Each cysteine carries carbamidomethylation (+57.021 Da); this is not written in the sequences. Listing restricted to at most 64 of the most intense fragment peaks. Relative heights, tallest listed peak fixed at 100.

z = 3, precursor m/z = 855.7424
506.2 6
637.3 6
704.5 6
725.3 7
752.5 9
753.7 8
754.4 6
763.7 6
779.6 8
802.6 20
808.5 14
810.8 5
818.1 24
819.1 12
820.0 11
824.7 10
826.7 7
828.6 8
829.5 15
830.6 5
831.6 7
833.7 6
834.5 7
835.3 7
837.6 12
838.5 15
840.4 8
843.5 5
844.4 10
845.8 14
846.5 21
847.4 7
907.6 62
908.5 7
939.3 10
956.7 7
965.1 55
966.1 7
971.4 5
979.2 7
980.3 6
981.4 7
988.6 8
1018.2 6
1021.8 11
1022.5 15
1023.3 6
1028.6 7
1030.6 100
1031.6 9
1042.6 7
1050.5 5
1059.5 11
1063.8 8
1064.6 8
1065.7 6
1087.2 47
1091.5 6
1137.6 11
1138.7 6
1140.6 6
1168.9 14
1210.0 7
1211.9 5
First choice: AASYLMDPNCHFVATNDVEIAVK (prob. 90%)
Mods: only the fixed ones
Formula: C112H173N29O36S2
Monoisotopic mass: 2564.2039 Da
Intensity explained: 45%
Cleavages seen: 9 of 22
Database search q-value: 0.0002
Precursor neutral mass: 2564.205 Da
Stretches of unproven order: P8-F12, T15-K23
Fragment annotation:
506.2	b5
637.3	b6
704.5	b12++
752.5	b7
779.6	y20+++
808.5	y21+++
907.6	y16++
965.1	y17++
988.6	y9
1030.6	y18++
1042.6	y10-NH3
1059.5	y10
1087.2	y19++
1168.9	y20++

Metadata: Species: Magallana gigas. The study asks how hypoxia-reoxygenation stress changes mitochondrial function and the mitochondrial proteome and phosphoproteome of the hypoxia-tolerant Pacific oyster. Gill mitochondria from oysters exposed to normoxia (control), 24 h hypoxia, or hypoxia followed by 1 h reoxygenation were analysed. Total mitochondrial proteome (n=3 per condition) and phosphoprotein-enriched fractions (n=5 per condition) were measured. Sample conditions: material: gill mitochondria; extract: phosphoprotein-enriched mitochondrial proteins. Cleavage enzyme: trypsin. Fragment tolerance: 0.5 m/z.